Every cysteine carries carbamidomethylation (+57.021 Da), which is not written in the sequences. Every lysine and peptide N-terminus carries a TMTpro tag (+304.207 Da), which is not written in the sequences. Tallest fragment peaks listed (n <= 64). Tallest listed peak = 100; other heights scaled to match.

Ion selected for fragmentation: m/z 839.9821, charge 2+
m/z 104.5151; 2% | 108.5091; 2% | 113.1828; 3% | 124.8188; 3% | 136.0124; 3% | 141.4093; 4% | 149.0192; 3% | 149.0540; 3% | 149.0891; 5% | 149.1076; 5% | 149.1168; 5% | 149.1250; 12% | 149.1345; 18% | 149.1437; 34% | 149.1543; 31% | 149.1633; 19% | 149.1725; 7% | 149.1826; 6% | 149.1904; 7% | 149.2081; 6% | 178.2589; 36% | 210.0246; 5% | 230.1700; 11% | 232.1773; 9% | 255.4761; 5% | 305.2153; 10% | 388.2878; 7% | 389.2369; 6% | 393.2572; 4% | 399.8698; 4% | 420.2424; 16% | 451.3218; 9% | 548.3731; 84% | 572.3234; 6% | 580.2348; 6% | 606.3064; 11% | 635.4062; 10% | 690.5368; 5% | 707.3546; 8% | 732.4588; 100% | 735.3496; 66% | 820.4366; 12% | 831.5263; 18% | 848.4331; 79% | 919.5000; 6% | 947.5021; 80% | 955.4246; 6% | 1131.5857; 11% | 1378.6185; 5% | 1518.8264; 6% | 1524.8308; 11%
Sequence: DGEEIVPSPK
P(correct): 99%
Modifications: only the fixed ones | Precursor error: +3.7 ppm | Organism: Mus musculus | Neutral mass: 1677.950 Da | Order not fixed by the main ion series: G2-E3
Peak identities:
  305.2153 whole tag
  420.2424 b1
  451.3218 y1
  548.3731 y2
  606.3064 b3
  635.4062 y3
  707.3546 a4
  732.4588 y4
  735.3496 b4
  820.4366 a5
  831.5263 y5
  848.4331 b5
  947.5021 b6
  1131.5857 b8

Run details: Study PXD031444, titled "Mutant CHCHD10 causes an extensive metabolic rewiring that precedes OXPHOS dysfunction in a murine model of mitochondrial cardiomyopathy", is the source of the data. The biological material was derived from Mus musculus. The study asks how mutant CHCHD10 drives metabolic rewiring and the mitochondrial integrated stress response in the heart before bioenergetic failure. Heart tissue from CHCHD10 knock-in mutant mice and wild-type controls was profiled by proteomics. Sample details: material: heart. The protein sample was treated with trypsin for digestion. Instrument: Orbitrap Fusion Lumos; fragmentation: HCD.